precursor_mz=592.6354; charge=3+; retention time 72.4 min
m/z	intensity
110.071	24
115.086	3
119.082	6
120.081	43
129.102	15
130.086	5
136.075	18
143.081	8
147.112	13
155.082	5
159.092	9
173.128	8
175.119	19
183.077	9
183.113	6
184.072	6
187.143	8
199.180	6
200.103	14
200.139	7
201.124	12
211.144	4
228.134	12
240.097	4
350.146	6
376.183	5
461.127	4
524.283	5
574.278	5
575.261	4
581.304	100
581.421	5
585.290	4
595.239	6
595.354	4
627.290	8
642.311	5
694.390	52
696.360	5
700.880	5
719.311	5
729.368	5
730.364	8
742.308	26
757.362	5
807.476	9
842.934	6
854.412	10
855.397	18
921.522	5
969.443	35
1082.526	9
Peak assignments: {"175.119": "y1", "524.283": "y4", "581.304": "y5", "694.390": "y6", "807.476": "y7", "921.522": "y8", "350.146": "b3", "742.308": "b7", "855.397": "b8", "969.443": "b9", "1082.526": "b10", "200.139": "internal-LN-CO", "228.134": "internal-LN", "627.290": "internal-PHSSAF", "110.071": "imm H", "120.081": "imm F", "136.075": "imm Y"}
Candidate: DPHSSAFLNLIGYVSR
Conf.: 90%
Precursor error: -8.9 ppm | Matched intensity: 63% | Source protein: Biliverdin reductase A (Blvra, Q9CY64) | Position in protein: 29-44 | Protein's organism: Mus musculus | Stretches of unproven order: D1-H3, S4-F7, Y13-S15

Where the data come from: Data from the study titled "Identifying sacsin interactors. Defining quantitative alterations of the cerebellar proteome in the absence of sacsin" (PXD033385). Species in the dataset: Homo sapiens and Mus musculus. Recorded for this sample: strain: C57BL/6; material: cerebellum; genotype: Sacs knockout; extract: whole tissue lysate (8 M urea); method: Orbitrap Exploris 480. Digested with trypsin. Fragmentation was done with HCD.